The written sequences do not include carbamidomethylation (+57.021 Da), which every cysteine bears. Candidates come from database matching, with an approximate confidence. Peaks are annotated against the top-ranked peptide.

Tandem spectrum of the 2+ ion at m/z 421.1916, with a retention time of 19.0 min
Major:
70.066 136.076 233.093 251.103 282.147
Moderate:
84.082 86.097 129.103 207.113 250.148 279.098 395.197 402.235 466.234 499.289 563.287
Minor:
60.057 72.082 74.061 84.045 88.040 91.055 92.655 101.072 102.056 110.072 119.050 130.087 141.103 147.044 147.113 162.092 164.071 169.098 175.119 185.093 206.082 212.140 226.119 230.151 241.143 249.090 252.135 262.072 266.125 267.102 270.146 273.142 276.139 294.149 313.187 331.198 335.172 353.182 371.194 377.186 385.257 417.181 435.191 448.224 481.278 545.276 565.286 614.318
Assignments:
mz,ion
147.113,y1 +K
294.149,y2 +M[+15.9949]
395.197,y3 +T
466.234,y4 +A
563.287,y5 +P
282.147,y5^2
279.098,b2 +YD
129.103,y1-18
130.087,y1-17
230.151,y2-64
276.139,y2-18
331.198,y3-64
377.186,y3-18
402.235,y4-64
448.224,y4-18
499.289,y5-64
545.276,y5-18
250.148,y5-64^2
273.142,y5-18^2
614.318,y6-64
251.103,a2
141.103,internal-PA-28
169.098,internal-PA
249.090,internal-TM[+15.9949]
252.135,internal-PAT-18
270.146,internal-PAT
417.181,internal-PATM[+15.9949]
70.066,P immonium
74.061,T immonium
84.082,K-17 immonium
88.040,D immonium
136.076,Y immonium
Peptide candidates:
#1 YDPATM[+15.9949]K: confident, 99%
Chemical formula: C36H56N8O13S
Precursor mass error: -0.1 ppm
Cleavages seen: 5 of 6
Taxon: Sparus aurata

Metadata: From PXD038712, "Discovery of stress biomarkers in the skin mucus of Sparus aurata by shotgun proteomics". Sample origin: Sparus aurata. Conditions of this sample: material: skin mucus; treatment: hypoxia. Enzyme: trypsin. Instrument for these spectra: Q Exactive.